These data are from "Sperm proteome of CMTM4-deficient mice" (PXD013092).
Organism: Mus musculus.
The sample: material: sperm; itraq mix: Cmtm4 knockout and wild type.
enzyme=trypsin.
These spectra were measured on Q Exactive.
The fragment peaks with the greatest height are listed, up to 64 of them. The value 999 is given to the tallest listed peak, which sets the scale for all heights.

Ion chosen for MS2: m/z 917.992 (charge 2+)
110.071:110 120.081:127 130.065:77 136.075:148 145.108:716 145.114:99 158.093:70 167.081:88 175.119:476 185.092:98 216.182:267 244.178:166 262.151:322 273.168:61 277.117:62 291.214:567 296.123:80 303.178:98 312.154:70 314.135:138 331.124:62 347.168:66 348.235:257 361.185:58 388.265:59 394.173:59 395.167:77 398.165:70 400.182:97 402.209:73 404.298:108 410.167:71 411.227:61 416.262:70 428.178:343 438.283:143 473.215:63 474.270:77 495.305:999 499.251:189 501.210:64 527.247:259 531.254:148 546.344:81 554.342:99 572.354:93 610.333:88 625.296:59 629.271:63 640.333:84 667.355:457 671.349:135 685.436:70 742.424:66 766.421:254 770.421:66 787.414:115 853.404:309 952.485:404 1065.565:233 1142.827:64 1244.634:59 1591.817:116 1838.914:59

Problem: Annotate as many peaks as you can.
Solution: 291.214 (y1) | 438.283 (y2) | 495.305 (y3) | 610.333 (y4) | 667.355 (y5) | 766.421 (y6) | 952.485 (y8) | 1065.565 (y9) | 1591.817 (y14) | 244.178 (b1) | 671.349 (b5) | 770.421 (b6) | 216.182 (a1) | 742.424 (a6) | 167.081 (int. PS-H2O) | 185.092 (int. PS) | 296.123 (int. PSE-H2O) | 314.135 (int. PSE) | 331.124 (int. SEN) | 428.178 (int. PSEN) | 527.247 (int. PSENV) | 640.333 (int. PSENVL) | 120.081 (imm(F)) | 145.108 (tag ion)

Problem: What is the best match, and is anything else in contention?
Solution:
* [iTRAQ4plex]-VPSENVLGEVGDGFK[iTRAQ4plex], confident

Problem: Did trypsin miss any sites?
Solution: No.